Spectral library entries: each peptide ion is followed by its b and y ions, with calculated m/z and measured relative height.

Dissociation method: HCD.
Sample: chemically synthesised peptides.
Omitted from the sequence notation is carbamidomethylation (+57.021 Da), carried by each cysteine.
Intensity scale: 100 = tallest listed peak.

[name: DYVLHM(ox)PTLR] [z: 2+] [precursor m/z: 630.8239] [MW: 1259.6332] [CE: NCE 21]
175.119 | 13% y1
279.098 | 52% b2
378.166 | 87% b3
385.703 | 38% y6^2
442.245 | 84% y7^2
486.303 | 50% y4
491.250 | 26% b4
491.779 | 67% y8^2
573.310 | 70% y9^2
628.309 | 50% b5
633.339 | 64% y5
770.398 | 100% y6
775.344 | 42% b6
883.482 | 54% y7
982.550 | 5% y8
1086.529 | 10% b9

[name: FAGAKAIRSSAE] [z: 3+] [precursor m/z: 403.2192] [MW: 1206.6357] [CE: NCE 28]
148.060 | 45% y1
219.113 | 20% b2
238.137 | 1% b5^2
273.655 | 1% b6^2
276.134 | 8% b3
306.130 | 1% y3
330.197 | 1% b7^2
347.171 | 3% b4
393.162 | 1% y4
408.248 | 7% b8^2
431.243 | 19% y8^2
451.764 | 1% b9^2
466.762 | 7% y9^2
475.266 | 1% b5
495.272 | 76% y10^2
495.280 | 76% b10^2
530.791 | 100% y11^2
530.799 | 100% b11^2
546.303 | 1% b6
549.263 | 7% y5
662.347 | 11% y6
733.384 | 23% y7
815.489 | 1% b8
861.479 | 3% y8
932.516 | 1% y9
989.537 | 1% y10
989.553 | 1% b10

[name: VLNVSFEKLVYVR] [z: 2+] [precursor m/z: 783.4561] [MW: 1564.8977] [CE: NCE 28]
175.119 | 16% y1
213.160 | 24% b2
274.187 | 6% y2
327.203 | 73% b3
426.271 | 17% b4
437.251 | 24% y3
513.303 | 7% b5
527.308 | 3% y8^2
536.319 | 18% y4
570.824 | 20% y9^2
620.358 | 21% y10^2
649.403 | 23% y5
660.372 | 3% b6
677.380 | 100% y11^2
733.922 | 46% y12^2
777.498 | 27% y6
789.414 | 5% b7
906.541 | 30% y7
917.509 | 3% b8
1030.593 | 9% b9
1053.609 | 37% y8
1129.662 | 9% b10
1140.641 | 96% y9
1239.710 | 17% y10
1292.725 | 2% b11
1353.753 | 23% y11
1391.793 | 3% b12

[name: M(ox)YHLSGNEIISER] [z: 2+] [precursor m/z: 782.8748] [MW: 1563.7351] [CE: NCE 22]
175.119 | 7% y1
304.162 | 1% y2
311.106 | 5% b2
391.194 | 15% y3
448.165 | 28% b3
504.278 | 7% y4
559.296 | 1% y10^2
561.249 | 30% b4
617.362 | 6% y5
627.826 | 100% y11^2
648.281 | 11% b5
705.302 | 2% b6
709.357 | 3% y12^2
819.345 | 2% b7
860.447 | 3% y7
917.469 | 16% y8
1004.501 | 45% y9
1061.472 | 5% b9
1117.585 | 22% y10
1174.556 | 7% b10
1254.644 | 6% y11
1390.631 | 3% b12